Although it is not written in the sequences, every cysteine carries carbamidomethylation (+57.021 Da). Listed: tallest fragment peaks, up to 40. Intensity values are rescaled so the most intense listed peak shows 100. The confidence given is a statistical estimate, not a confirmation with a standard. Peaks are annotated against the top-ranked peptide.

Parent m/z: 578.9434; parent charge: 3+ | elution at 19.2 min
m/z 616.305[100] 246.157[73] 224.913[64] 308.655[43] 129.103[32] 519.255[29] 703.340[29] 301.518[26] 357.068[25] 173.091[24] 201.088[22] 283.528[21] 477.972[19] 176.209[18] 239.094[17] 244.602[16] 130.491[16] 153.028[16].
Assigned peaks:
173.09: a2
201.09: b2
246.16: y2
308.66: y6++
519.26: y5
616.31: y6
703.34: y7
Assignment: AETKVDETASSPASDAR - high, 90%
Formula: C69H115N21O31
Monoisotopic mass: 1733.8068 Da
Precursor error: +0.9 ppm
Bond coverage: 5 of 16

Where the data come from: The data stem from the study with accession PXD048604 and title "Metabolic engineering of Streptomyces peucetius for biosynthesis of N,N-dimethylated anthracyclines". Material from Streptomyces peucetius subsp. caesius was analysed. The protein sample was treated with trypsin for digestion. The spectra come from Q Exactive HF, and fragmentation was by HCD.